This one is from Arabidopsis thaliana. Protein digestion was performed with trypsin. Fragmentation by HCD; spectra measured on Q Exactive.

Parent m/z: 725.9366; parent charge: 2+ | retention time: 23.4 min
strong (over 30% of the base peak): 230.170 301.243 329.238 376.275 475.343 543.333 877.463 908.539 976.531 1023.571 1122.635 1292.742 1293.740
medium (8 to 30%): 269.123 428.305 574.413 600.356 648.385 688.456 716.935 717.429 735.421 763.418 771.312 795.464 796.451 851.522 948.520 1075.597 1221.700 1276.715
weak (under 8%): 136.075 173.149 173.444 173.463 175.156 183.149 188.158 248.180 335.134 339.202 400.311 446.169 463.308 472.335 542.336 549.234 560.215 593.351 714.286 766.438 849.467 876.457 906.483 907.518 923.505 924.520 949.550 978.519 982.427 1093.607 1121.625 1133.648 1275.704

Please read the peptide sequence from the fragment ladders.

The precursor sits at m/z 725.9366 with charge 2+, so the neutral mass is 1449.859 Da.

The y series is read from the C-terminus and starts from water plus a proton (19.018):
y1 376.275: +357.257 = K(+229.16)
y2 475.343: +99.068 = V
y3 574.413: +99.070 = V
y4 688.456: +114.043 = N
y5 851.522: +163.066 = Y
y6 908.539: +57.017 = G
y7 1023.571: +115.032 = D
y8 1122.635: +99.064 = V
Gap from the last y ion to MH+: 328.23 = V with the terminal +229.16

b series, N-terminal end first, starting from the mass of a proton (1.007):
b1 329.238: +328.231 = V with the terminal +229.16
b2 428.305: +99.067 = V
b3 543.333: +115.028 = D
b4 600.356: +57.023 = G
b5 763.418: +163.062 = Y
b6 877.463: +114.045 = N
b7 976.531: +99.068 = V
b8 1075.597: +99.066 = V
Subtracting water and the last b ion from MH+: 357.26 = K(+229.16)

The peptide (tmt)-VVDGYNVVK(tmt) is the match, with a theoretical mass of 1449.860 Da.

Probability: 99%
Peak annotations: y1 +K(tmt) (376.275), y2 +V (475.343), y3 +V (574.413), y4 +N (688.456), y5 +Y (851.522), y6 +G (908.539), y7 +D (1023.571), y8 +V (1122.635), b1 +(tmt)-V (329.238), b2 +V (428.305), b3 +D (543.333), b4 +G (600.356), b5 +Y (763.418), b6 +N (877.463), b7 +V (976.531), b8 +V (1075.597), a1 (301.243), a2 (400.311), a5 (735.421), a6 (849.467), parent-H2O^2 (716.935), parent-NH3^2 (717.429), int(GYN) (335.134), immonium Y (136.075), tag ion (230.170)